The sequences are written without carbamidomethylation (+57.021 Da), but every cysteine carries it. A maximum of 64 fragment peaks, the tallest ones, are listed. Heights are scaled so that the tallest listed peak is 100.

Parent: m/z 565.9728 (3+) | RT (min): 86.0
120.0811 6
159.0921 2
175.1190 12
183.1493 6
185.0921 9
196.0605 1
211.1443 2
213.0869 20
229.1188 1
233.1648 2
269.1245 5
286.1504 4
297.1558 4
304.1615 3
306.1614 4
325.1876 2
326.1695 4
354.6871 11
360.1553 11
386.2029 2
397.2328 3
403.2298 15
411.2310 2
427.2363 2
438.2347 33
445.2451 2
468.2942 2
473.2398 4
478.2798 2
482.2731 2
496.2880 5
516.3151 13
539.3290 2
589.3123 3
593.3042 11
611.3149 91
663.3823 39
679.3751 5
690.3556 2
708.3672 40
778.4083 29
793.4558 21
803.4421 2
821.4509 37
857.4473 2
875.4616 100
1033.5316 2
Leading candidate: ERPLDPLPDFIVER (confident, 99%)
Modifications: none
Mass error: -1.5 ppm
Intensity explained: 96%
Cleavages seen: 11 of 13
Matched peaks:
120.0811 6 imm(F)
159.0921 2 ?
175.1190 12 y1
183.1493 6 int PL-CO
185.0921 9 int DP-CO
196.0605 1 ?
211.1443 2 int PL
213.0869 20 int DP
229.1188 1 int LD
233.1648 2 ?
269.1245 5 b2-NH3
286.1504 4 b2
297.1558 4 b5-H2O^2
304.1615 3 y2
306.1614 4 b5^2
325.1876 2 ?
326.1695 4 int PLD
354.6871 11 b6^2
360.1553 11 int PDF
386.2029 2 y3-NH3
397.2328 3 ?
403.2298 15 y3
411.2310 2 b7^2
427.2363 2 ?
438.2347 33 y7^2
445.2451 2 ?
468.2942 2 a4
473.2398 4 int LPDF
478.2798 2 b4-H2O
482.2731 2 int RPLD
496.2880 5 b4
516.3151 13 y4
539.3290 2 ?
589.3123 3 ?
593.3042 11 b5-H2O
611.3149 91 b5
663.3823 39 y5
679.3751 5 ?
690.3556 2 b6-H2O
708.3672 40 b6
778.4083 29 y6
793.4558 21 a7
803.4421 2 b7-H2O
821.4509 37 b7
857.4473 2 y7-H2O
875.4616 100 y7
1033.5316 2 b9

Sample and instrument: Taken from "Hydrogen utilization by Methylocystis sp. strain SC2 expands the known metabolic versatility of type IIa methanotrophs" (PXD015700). Species: Methylocystis hydrogenophila. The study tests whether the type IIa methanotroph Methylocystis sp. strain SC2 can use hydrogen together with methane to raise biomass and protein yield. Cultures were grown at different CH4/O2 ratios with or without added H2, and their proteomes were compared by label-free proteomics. The sample was digested using trypsin. The instrument used was Q Exactive.